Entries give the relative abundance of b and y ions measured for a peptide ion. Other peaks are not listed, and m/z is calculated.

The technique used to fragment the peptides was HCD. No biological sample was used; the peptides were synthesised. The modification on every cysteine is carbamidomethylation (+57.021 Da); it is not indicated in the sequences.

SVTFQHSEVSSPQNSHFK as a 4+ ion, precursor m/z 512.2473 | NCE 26
147.113 | 3 "y1"
187.108 | 30 "b2"
288.155 | 3 "b3"
294.181 | 6 "y2"
429.217 | 57 "y7^2"
431.240 | 2 "y3"
458.712 | 3 "b8^2"
472.733 | 11 "y8^2"
495.236 | 2 "y13^3"
508.246 | 14 "b9^2"
516.249 | 6 "y9^2"
518.272 | 5 "y4"
537.922 | 3 "y14^3"
565.783 | 4 "y10^2"
586.945 | 11 "y15^3"
620.627 | 100 "y16^3"
632.315 | 11 "y5"
673.820 | 6 "y12^2"
742.350 | 10 "y13^2"
760.374 | 6 "y6"
806.379 | 5 "y14^2"
857.426 | 31 "y7"
916.416 | 6 "b8"
944.458 | 6 "y8"
1031.490 | 7 "y9"

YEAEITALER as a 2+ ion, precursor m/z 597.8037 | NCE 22
175.119 | 4 "y1"
293.113 | 100 "b2"
304.162 | 5 "y2"
364.150 | 24 "b3"
417.246 | 7 "y3"
451.751 | 4 "y8^2"
488.283 | 14 "y4"
493.193 | 22 "b4"
516.272 | 2 "y9^2"
589.330 | 56 "y5"
606.277 | 13 "b5"
702.414 | 31 "y6"
707.325 | 3 "b6"
778.362 | 2 "b7"
831.457 | 21 "y7"
902.494 | 84 "y8"
1031.537 | 6 "y9"

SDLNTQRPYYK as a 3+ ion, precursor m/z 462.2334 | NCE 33
147.113 | 100 "y1"
203.066 | 31 "b2"
310.176 | 35 "y2"
427.730 | 6 "y6^2"
478.253 | 30 "y7^2"
535.275 | 42 "y8^2"
570.292 | 18 "y4"
591.817 | 32 "y9^2"
649.330 | 10 "y10^2"
726.393 | 14 "y5"
854.452 | 18 "y6"
955.500 | 35 "y7"
1069.542 | 23 "y8"

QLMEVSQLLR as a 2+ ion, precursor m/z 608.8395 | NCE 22
175.119 | 17 "y1"
242.150 | 33 "b2"
288.203 | 14 "y2"
373.190 | 12 "b3"
401.287 | 12 "y3"
422.748 | 2 "y7^2"
488.268 | 19 "y8^2"
502.233 | 7 "b4"
529.346 | 12 "y4"
601.301 | 7 "b5"
616.378 | 100 "y5"
715.446 | 48 "y6"
844.489 | 36 "y7"
975.529 | 55 "y8"
1088.613 | 2 "y9"

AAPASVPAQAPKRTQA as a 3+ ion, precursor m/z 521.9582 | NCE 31
143.081 | 14 "b2"
240.134 | 8 "b3"
350.709 | 8 "y6^2"
450.257 | 4 "y8^2"
475.262 | 44 "y4"
485.775 | 2 "y9^2"
534.301 | 100 "y10^2"
583.836 | 12 "y11^2"
627.352 | 78 "y12^2"
662.870 | 52 "y13^2"
700.410 | 16 "y6"
711.397 | 24 "y14^2"
771.447 | 6 "y7"
899.506 | 2 "y8"
1067.596 | 12 "y10"

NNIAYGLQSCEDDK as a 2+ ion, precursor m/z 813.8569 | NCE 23
147.113 | 4 "y1"
229.093 | 65 "b2"
262.140 | 4 "y2"
342.177 | 68 "b3"
377.167 | 5 "y3"
413.214 | 41 "b4"
506.209 | 4 "y4"
576.278 | 19 "b5"
607.753 | 4 "y10^2"
633.299 | 6 "b6"
643.272 | 3 "y11^2"
666.240 | 7 "y5"
699.814 | 11 "y12^2"
746.383 | 8 "b7"
753.272 | 22 "y6"
756.835 | 2 "y13^2"
874.442 | 5 "b8"
881.331 | 20 "y7"
994.415 | 10 "y8"
1051.436 | 73 "y9"
1214.499 | 79 "y10"
1250.547 | 4 "b11"
1285.536 | 100 "y11"
1398.621 | 16 "y12"

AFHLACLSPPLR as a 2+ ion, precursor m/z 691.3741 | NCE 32
175.119 | 8 "y1"
219.113 | 2 "b2"
356.172 | 72 "b3"
385.256 | 2 "y3"
469.256 | 19 "b4"
482.309 | 29 "y4"
540.293 | 12 "b5"
569.341 | 19 "y5"
582.321 | 43 "y10^2"
655.856 | 3 "y11^2"
682.425 | 10 "y6"
700.324 | 5 "b6"
813.408 | 2 "b7"
842.455 | 40 "y7"
900.440 | 3 "b8"
913.492 | 100 "y8"
1026.576 | 65 "y9"
1163.635 | 9 "y10"

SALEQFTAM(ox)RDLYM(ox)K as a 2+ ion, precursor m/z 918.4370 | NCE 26
147.113 | 67 "y1"
272.160 | 67 "b3"
294.148 | 100 "y2"
401.203 | 67 "b4"
457.212 | 100 "y3"
570.296 | 100 "y4"
718.339 | 100 "y11^2"
782.860 | 33 "y12^2"
839.402 | 67 "y13^2"
1160.544 | 67 "y9"
1266.578 | 67 "b11"
1307.612 | 67 "y10"
1379.662 | 67 "b12"

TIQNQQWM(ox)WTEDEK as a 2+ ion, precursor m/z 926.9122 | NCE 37
147.113 | 28 "y1"
215.139 | 44 "b2"
276.155 | 62 "y2"
343.198 | 28 "b3"
391.182 | 59 "y3"
457.241 | 5 "b4"
520.225 | 50 "y4"
585.299 | 12 "b5"
621.273 | 100 "y5"
713.358 | 3 "b6"
807.352 | 83 "y6"
954.387 | 38 "y7"
1140.467 | 29 "y8"
1268.525 | 5 "y9"

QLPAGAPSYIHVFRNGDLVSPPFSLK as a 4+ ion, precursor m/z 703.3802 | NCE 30
147.113 | 13 "y1"
242.150 | 45 "b2"
260.197 | 5 "y2"
339.203 | 5 "b3"
344.705 | 5 "y6^2"
347.229 | 5 "y3"
559.310 | 2 "y15^3"
591.350 | 7 "y5"
604.997 | 8 "y16^3"
688.403 | 30 "y6"
697.046 | 3 "y18^3"
715.394 | 5 "y13^2"
758.407 | 62 "y20^3"
769.417 | 5 "b14^2"
775.435 | 32 "y7"
782.086 | 10 "y21^3"
788.928 | 17 "y14^2"
801.094 | 27 "y22^3"
824.773 | 23 "y23^3"
826.439 | 2 "b15^2"
838.462 | 20 "y15^2"
851.108 | 7 "b24^3"
857.124 | 100 "y24^3"
874.503 | 7 "y8"
906.991 | 32 "y16^2"
963.533 | 17 "y17^2"
987.587 | 12 "y9"
1088.581 | 5 "y19^2"
1137.108 | 67 "y20^2"
1201.137 | 15 "y22^2"
1236.655 | 10 "y23^2"

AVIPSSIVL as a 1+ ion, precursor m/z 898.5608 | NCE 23
284.197 | 3 "b3"
468.282 | 2 "b5"
555.314 | 20 "b6"
615.371 | 100 "y6"
668.398 | 42 "b7"
728.455 | 13 "y7"
767.466 | 35 "b8"

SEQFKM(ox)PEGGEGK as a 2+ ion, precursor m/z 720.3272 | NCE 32
147.113 | 11 "y1"
204.134 | 46 "y2"
217.082 | 30 "b2"
333.177 | 6 "y3"
345.140 | 61 "b3"
390.198 | 9 "y4"
447.220 | 33 "y5"
492.209 | 30 "b4"
576.262 | 6 "y6"
612.290 | 15 "y11^2"
620.304 | 10 "b5"
673.315 | 100 "y7"
676.811 | 6 "y12^2"
767.339 | 23 "b6"
820.351 | 37 "y8"
948.445 | 31 "y9"
993.435 | 7 "b8"
1095.514 | 20 "y10"
1223.573 | 5 "y11"

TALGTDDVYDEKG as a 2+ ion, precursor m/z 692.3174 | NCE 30
173.092 | 100 "b2"
204.134 | 16 "y2"
286.176 | 9 "b3"
333.177 | 19 "y3"
343.198 | 4 "b4"
448.204 | 19 "y4"
606.275 | 12 "y11^2"
611.267 | 30 "y5"
710.336 | 10 "y6"
773.368 | 2 "b8"
825.362 | 12 "y7"
940.389 | 18 "y8"
1041.437 | 15 "y9"
1098.459 | 72 "y10"
1211.543 | 30 "y11"